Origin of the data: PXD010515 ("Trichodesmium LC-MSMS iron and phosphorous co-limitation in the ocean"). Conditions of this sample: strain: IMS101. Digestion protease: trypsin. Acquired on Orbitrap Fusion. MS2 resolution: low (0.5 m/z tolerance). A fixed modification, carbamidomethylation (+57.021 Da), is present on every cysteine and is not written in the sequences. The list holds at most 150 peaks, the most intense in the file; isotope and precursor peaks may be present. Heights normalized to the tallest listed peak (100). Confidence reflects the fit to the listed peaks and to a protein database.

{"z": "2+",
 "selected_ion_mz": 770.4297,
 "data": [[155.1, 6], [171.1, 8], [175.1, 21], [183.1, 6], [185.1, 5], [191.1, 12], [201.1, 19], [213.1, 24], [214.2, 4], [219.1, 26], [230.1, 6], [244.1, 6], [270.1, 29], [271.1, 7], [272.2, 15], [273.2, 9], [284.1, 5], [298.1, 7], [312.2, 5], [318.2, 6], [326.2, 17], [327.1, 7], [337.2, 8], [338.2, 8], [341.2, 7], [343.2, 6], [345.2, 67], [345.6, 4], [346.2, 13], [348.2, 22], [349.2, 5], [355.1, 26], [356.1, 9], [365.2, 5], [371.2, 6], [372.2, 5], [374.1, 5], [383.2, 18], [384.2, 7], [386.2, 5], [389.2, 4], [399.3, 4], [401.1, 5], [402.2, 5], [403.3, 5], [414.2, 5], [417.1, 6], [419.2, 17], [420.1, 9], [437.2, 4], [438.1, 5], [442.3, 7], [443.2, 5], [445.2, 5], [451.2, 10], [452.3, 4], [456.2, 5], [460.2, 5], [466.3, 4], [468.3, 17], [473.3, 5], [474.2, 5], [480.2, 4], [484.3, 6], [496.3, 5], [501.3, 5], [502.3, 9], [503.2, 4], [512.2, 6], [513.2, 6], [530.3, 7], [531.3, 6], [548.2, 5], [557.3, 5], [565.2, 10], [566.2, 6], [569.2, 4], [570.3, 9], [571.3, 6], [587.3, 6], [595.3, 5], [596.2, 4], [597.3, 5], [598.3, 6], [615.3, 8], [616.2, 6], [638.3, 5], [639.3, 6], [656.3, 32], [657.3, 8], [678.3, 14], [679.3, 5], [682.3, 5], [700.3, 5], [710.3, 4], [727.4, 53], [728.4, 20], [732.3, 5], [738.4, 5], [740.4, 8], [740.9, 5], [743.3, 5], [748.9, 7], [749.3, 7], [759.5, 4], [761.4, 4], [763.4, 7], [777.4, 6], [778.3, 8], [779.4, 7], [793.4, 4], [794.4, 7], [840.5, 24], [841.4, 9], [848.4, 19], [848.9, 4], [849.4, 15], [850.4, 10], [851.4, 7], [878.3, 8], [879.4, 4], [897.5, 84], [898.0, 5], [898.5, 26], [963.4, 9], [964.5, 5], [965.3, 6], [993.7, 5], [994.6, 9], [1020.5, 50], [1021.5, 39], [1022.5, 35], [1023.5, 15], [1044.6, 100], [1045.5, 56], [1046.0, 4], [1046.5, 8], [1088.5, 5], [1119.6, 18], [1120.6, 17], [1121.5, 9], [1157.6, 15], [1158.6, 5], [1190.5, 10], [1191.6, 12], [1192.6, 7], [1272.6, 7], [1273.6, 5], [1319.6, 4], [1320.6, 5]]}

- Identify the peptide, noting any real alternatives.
  1) IGPDIFGIAPVDGLR (0.99)

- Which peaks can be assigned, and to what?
  171.1 b2 | 175.1 y1 | 270.1 y2-H2O | 345.2 y3 | 355.1 a4 | 365.2 b4-H2O | 383.2 b4 | 384.2 b4 isotope | 442.3 y4-H2O | 460.2 y4 | 468.3 a5 | 496.3 b5 | 615.3 a6 | 638.3 y6-H2O | 639.3 y6-NH3 | 656.3 y6 | 657.3 y6 isotope | 682.3 b7-H2O | 700.3 b7 | 727.4 y7 | 728.4 y7 isotope | 840.5 y8 | 841.4 y8 isotope | 897.5 y9 | 963.4 b10-H2O | 964.5 b10-H2O isotope | 1044.6 y10 | 1045.5 y10 isotope | 1157.6 y11 | 1158.6 y11 isotope | 1272.6 y12 | 1273.6 y12 isotope

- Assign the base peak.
  The peak at m/z 1044.6 is assigned to y10, which represents the last 10 residues (FGIAPVDGLR), charge 1+.